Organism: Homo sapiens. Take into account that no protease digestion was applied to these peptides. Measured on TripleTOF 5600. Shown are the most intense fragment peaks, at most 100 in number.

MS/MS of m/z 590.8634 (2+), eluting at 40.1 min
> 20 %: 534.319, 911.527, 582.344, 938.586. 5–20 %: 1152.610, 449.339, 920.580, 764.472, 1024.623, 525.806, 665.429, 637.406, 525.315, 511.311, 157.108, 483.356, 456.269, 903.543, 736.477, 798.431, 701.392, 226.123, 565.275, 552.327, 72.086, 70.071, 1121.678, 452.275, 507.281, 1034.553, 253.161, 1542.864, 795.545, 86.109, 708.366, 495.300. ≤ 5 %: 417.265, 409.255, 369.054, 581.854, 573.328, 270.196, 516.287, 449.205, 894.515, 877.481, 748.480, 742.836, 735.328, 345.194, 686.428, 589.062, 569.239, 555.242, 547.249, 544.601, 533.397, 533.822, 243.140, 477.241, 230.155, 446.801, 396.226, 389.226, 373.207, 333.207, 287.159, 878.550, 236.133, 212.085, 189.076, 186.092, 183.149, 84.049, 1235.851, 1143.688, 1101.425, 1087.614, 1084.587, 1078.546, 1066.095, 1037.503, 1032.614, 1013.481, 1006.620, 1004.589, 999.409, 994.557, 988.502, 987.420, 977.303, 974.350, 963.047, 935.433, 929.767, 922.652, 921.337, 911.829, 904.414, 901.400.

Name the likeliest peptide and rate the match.
  RLPQGIVREL, probability 0.99

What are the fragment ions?
253.161 [b2-NH3] | 270.196 [b2] | 333.207 [b6(2+)] | 396.226 [int LPQG] | 452.275 [b8-NH3(2+)] | 456.269 [y8(2+)] | 495.300 [b4] | 525.315 [b9(2+)] | 534.319 [b5-H2O] | 552.327 [b5] | 581.854 [prec-H2O(2+)] | 582.344 [prec-NH3(2+)] | 686.428 [y6] | 764.472 [b7] | 894.515 [y8-NH3] | 903.543 [b8-NH3] | 911.527 [y8] | 920.580 [b8] | 1006.620 [y9-H2O] | 1024.623 [y9] | 1032.614 [b9-NH3]

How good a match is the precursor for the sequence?
Calc. m/z 590.8617, error +2.9 ppm.